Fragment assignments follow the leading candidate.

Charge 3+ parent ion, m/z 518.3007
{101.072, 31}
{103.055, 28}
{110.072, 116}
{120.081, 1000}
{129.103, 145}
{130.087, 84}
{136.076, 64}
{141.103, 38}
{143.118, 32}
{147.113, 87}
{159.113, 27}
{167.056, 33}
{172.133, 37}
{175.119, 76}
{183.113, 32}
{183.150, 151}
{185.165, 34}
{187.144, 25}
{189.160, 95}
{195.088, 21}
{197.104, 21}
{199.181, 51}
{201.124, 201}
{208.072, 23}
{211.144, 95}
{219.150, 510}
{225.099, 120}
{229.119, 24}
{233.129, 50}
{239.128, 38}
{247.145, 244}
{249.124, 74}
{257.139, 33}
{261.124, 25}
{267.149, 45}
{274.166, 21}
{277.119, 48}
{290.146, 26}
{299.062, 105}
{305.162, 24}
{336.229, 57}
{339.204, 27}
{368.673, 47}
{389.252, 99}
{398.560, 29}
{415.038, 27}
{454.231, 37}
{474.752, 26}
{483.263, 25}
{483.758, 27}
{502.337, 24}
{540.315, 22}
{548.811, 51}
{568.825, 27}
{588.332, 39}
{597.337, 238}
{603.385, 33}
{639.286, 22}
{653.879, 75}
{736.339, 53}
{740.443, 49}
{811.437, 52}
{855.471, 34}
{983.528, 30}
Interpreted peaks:
147.113,y1 +K
389.252,y2 +K(+114.04)
502.337,y3 +I
603.385,y4 +T
740.443,y5 +H
855.471,y6 +D
983.528,y7 +Q
548.811,y8++ +L
597.337,y9++ +P
398.560,y9+++
653.879,y10++ +L
247.145,b2 +FV
129.103,y1-H2O
130.087,y1-NH3
483.263,y7-H2O++
483.758,y7-NH3++
588.332,y9-H2O++
219.150,a2
183.150,int LP-CO
211.144,int LP
339.204,int PLQ
454.231,int PLQD
101.072,Q immonium
110.072,H immonium
120.081,F immonium
ID: FVLPLQDHTIK(+114.04)K
Conf.: 0.99
Modifications: a diglycine remnant of ubiquitin on K11
Elemental formula: C72H117N19O19
Share of listed intensity explained: 64%
Measured neutral mass: 1551.880 Da

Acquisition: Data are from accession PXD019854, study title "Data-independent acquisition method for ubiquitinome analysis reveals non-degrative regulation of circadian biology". Source organism: Homo sapiens. Peptides were generated by digestion with trypsin. Spectra from Q Exactive, fragmentation method HCD.